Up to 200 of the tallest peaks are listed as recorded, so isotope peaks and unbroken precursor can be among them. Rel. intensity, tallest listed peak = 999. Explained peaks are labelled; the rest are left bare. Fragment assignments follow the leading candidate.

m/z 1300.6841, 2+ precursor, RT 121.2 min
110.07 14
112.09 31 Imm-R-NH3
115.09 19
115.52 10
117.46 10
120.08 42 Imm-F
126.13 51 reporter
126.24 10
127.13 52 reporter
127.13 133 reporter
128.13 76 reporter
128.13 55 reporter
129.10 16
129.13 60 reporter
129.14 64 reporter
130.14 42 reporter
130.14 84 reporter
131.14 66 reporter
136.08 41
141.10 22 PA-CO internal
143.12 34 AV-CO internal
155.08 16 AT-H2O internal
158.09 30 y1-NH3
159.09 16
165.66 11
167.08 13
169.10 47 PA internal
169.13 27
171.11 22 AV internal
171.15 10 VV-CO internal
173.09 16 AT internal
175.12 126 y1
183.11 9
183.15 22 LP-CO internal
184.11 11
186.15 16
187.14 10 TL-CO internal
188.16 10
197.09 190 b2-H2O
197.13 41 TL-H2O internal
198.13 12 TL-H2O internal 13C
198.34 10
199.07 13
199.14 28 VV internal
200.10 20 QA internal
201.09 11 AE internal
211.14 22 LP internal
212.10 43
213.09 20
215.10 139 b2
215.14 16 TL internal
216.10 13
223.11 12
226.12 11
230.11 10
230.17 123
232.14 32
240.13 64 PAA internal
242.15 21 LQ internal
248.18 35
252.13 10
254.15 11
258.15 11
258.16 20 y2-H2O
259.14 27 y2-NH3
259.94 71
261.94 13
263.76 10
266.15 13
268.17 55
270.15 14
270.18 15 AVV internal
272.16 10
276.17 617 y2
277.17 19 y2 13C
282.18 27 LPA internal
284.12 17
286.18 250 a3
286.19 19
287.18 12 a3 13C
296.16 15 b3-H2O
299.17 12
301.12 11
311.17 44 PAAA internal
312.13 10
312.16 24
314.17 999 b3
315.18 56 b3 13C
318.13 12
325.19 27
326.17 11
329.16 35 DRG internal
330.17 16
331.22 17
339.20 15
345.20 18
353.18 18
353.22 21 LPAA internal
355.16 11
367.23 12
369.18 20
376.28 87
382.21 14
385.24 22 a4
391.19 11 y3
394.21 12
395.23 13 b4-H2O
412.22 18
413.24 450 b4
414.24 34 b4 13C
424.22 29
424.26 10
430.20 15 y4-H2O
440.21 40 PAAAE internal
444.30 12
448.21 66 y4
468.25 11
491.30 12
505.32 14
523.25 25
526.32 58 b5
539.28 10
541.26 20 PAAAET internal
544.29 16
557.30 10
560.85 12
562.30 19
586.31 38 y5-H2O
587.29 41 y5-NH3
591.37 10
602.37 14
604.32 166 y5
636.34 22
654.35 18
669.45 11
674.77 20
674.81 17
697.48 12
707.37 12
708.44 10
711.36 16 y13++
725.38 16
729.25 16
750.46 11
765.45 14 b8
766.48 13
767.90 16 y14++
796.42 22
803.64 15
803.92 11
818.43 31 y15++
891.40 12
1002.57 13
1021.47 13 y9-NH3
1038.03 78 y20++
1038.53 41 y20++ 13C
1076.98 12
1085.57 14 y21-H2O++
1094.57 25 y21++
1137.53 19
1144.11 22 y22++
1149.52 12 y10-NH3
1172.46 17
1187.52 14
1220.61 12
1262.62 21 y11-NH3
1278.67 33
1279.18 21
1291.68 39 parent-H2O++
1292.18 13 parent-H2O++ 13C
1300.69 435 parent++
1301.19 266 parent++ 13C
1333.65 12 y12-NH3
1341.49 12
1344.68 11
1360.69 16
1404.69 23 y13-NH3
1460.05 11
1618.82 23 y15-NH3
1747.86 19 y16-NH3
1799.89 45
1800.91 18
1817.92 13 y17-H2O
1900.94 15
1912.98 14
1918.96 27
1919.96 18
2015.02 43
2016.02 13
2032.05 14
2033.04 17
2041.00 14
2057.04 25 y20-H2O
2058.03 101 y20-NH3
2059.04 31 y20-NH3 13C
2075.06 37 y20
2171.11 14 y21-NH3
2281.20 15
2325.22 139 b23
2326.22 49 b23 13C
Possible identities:
1) (ac)-TAVVLPAAAETLAALQATFDRGDTR: very likely, 90%
Backbone bonds with an ion: 13 of 24
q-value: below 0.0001
Observed mass: 2599.354 Da
Residues the ladder does not order: T1-A2, P6-A8, A9-E10, A13-D20

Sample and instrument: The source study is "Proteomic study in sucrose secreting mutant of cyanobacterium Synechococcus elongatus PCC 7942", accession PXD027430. Organism(s): Synechococcus elongatus PCC 7942 = FACHB-805. Enzyme: trypsin. The instrument was Q Exactive HF.